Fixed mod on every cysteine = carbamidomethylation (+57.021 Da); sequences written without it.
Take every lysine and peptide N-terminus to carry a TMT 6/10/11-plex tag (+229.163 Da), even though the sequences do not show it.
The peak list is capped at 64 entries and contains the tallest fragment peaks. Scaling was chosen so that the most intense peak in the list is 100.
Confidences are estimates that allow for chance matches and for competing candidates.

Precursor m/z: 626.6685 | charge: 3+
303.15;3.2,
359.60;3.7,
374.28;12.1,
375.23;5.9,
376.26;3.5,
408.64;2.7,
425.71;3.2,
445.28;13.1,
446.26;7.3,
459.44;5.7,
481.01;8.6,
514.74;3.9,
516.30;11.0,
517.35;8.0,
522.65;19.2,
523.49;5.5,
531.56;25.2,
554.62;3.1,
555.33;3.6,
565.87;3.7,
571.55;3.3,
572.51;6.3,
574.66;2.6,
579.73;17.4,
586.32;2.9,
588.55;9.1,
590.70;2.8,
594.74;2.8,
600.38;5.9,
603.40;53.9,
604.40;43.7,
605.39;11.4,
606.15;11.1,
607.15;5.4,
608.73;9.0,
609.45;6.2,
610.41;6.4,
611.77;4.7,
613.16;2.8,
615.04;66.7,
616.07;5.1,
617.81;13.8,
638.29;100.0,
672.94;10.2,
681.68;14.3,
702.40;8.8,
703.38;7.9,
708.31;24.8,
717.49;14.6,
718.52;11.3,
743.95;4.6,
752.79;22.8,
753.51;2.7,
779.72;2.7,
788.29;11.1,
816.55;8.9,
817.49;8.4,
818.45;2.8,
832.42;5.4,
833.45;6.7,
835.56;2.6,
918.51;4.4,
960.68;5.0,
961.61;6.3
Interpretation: N[+0.9840]FILDQTNVSAAAQR
Estimated probability: 0.98
Modified residues: deamidation on N1
Mass error: -0.5 ppm
Explained intensity: 35%
Cleavages seen: 9 of 14
Source protein: Heterogeneous nuclear ribonucleoprotein U (HNRNPU, Q00839)
Position in protein: 576-590
Protein's organism: Homo sapiens
Measured neutral mass: 1876.984 Da
Residues the ladder does not order: N1-D5, Q14-R15
Marked peaks: {"303.15": "y2", "374.28": "y3", "445.28": "y4", "516.30": "y5", "603.40": "y6", "702.40": "y7", "816.55": "y8", "459.44": "y9²⁺", "833.45": "b5", "961.61": "b6", "638.29": "b9²⁺", "717.49": "b11²⁺", "586.32": "y6-NH3", "672.94": "b10-H2O²⁺"}

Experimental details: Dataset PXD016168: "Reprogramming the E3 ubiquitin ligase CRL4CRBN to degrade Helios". The sample material stems from Homo sapiens. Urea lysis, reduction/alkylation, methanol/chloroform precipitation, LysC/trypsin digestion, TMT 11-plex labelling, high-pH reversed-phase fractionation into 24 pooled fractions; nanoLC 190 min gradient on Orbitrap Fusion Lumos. Recorded for this sample: run type: fraction series; strain: Jurkat; material: cells; health: T-cell acute lymphoblastic leukemia cell line; time: 4 hours; tmt channels: vehicle (DMSO) x3, ALV1 1 µM, ALV2 1 µM; fraction: 21. Digest: trypsin. Spectra from Orbitrap Fusion Lumos, fragmentation method CID. MS2 resolution: low (0.5 m/z tolerance).